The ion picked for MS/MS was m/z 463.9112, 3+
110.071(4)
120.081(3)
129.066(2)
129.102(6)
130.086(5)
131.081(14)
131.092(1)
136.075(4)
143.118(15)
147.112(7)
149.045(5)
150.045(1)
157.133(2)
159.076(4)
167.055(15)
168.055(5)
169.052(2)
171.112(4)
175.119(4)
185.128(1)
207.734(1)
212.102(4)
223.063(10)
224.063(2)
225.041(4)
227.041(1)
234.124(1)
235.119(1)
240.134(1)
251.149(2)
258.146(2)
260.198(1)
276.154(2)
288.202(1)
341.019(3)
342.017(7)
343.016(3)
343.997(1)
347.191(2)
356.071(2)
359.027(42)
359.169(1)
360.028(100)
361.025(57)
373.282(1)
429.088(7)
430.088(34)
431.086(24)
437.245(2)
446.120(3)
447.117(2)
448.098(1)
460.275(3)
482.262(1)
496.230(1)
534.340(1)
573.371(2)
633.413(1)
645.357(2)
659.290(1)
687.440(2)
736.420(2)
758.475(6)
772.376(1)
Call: SAPNFHYLLAEK (confidence 90%)
Elemental formula: C65H96N16O18
Explained intensity: 13%
Bonds covered: 7 of 11
Residues whose order the peaks leave open: S1-A2, P3-F5, Y7-L8
Fragment annotation: 110.07 (H immonium) | 120.08 (F immonium) | 129.10 (y1-H2O) | 130.09 (y1-NH3) | 131.08 (a2) | 131.09 (y1-NH3 isotope) | 136.08 (Y immonium) | 147.11 (y1) | 159.08 (b2) | 258.15 (y2-H2O) | 276.15 (y2) | 347.19 (y3) | 437.25 (y7++) | 460.28 (y4) | 736.42 (y6)

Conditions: Proteins were cut into peptides with trypsin. Instrument used: Q Exactive. Fragmentation used: HCD.